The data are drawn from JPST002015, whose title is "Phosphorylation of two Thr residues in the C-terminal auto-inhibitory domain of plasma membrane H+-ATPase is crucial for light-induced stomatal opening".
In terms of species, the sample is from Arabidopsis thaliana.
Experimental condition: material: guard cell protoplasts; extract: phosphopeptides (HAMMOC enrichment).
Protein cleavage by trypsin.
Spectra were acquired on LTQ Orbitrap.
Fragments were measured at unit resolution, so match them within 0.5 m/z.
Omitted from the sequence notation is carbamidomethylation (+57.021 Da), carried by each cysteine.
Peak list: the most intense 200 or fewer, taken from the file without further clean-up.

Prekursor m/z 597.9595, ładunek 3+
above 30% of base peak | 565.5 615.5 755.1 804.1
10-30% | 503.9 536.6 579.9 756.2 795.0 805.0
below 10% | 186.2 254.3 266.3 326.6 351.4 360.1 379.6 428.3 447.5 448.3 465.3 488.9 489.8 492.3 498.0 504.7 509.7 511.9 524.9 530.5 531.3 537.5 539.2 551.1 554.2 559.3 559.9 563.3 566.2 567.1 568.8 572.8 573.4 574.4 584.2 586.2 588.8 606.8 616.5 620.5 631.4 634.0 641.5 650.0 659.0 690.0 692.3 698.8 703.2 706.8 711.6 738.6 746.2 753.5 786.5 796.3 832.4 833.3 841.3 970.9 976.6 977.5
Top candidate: GKPLS[Phospho]PRPQGHEHSGK 0.98
Calculated monoisotopic mass: 1790.8577 Da
Precursor mass error: -0.6 ppm
Bond coverage: 4 of 15
Order taken from the database: G1-K2, P3-L4, P6-R7, P8-K16
Annotated peaks: 186.2: b(2), 465.3: b(5)-H3PO4, 488.9: y(9)++, 503.9: y(13)+++ or y(14)-H3PO4+++, 530.5: b(14)+++ or y(14)-H2O+++, 536.6: y(14)+++, 563.3: b(5), 565.5: prec-H3PO4+++, 615.5: y(11)++, 650.0: y(12)-H3PO4++, 698.8: y(12)++, 755.1: y(14)-H3PO4++ or y(13)++, 795.0: b(14)++ or y(14)-H2O++, 804.1: y(14)++, 976.6: y(9), 977.5: y(9) M+1